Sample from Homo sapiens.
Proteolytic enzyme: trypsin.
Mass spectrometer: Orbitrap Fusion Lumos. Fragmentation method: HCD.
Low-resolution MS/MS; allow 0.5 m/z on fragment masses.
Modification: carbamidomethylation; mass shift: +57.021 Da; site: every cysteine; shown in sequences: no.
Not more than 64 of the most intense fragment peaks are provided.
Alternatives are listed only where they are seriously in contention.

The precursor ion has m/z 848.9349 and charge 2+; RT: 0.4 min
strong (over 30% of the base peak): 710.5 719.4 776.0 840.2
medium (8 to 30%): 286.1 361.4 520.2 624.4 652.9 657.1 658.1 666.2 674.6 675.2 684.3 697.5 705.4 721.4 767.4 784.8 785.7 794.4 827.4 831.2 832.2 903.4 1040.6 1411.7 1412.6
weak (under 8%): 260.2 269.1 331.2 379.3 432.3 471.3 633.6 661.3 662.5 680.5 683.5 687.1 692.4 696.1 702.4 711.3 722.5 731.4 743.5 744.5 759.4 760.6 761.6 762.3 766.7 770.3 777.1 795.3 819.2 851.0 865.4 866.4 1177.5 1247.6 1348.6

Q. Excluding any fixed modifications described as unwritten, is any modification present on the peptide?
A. No modification to report.

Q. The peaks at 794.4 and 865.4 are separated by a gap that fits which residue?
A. The step is 71.0; alanine (A) has residue mass 71.0 and matches it.

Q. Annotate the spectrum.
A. 260.2 [y2 +LK], 331.2 [y3 +A], 432.3 [y4 +T], 661.3 [y6 +QT], 903.4 [y9 +AGN], 1040.6 [y10 +H], 1177.5 [y11 +H], 1411.7 [y13 +PH], 784.8 [y14++ +R], 286.1 [b2 +ER], 520.2 [b4 +PH], 657.1 [b5 +H], 794.4 [b6 +H], 865.4 [b7 +A], 719.4 [b13++], 776.0 [b14++ +L], 697.5 [y13-H2O++], 269.1 [b2-NH3], 1247.6 [b11-H2O], 1348.6 [b12-H2O], 710.5 [b13-H2O++], 840.2 [precursor-H2O++], 795.3 [b6 isotope], 1412.6 [y13 isotope]

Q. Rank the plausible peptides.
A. ERPHHHAGNQTTALK
Estimated confidence: 99%

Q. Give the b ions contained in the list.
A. b2, b4, b5, b6, b7, b13 and b14.

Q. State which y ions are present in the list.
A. y2, y3, y4, y6, y9, y10, y11, y13 and y14.

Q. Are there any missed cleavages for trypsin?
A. None present.